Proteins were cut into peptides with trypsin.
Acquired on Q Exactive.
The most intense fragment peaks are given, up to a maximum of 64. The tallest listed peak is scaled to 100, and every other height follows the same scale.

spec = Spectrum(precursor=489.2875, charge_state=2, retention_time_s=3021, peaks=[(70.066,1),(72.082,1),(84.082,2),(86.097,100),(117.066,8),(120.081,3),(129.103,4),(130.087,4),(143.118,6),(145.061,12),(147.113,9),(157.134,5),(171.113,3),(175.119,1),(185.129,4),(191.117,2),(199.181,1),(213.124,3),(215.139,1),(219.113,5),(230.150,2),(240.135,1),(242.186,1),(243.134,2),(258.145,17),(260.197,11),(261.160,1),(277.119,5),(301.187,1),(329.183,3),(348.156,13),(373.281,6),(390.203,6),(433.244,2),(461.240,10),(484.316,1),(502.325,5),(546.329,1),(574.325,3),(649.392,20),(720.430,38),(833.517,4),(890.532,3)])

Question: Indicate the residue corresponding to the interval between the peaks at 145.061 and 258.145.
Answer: That is a gap of 113.084, so it matches leucine or isoleucine (L/I) (residue mass 113.084).

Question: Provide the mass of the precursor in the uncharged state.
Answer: M = (m/z − 1.00728) × 2 = 976.560 Da.

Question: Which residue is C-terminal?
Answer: That is lysine (K).

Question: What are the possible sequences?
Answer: SGLAFEIIK - high

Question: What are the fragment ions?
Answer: 147.113 = y1, 260.197 = y2, 373.281 = y3, 502.325 = y4, 649.392 = y5, 720.430 = y6, 833.517 = y7, 890.532 = y8, 145.061 = b2, 258.145 = b3, 329.183 = b4, 129.103 = y1-H2O, 130.087 = y1-NH3, 242.186 = y2-H2O, 484.316 = y4-H2O, 240.135 = b3-H2O, 117.066 = a2, 230.150 = a3, 301.187 = a4, 143.118 = int. GL-CO, 157.134 = int. LA-CO, 171.113 = int. GL, 185.129 = int. LA, 191.117 = int. AF-CO, 215.139 = int. EI-CO, 219.113 = int. AF, 243.134 = int. EI, 277.119 = int. FE, 348.156 = int. AFE, 390.203 = int. FEI, 461.240 = int. LAFE, 84.082 = imm. K-NH3, 86.097 = imm. L/I, 120.081 = imm. F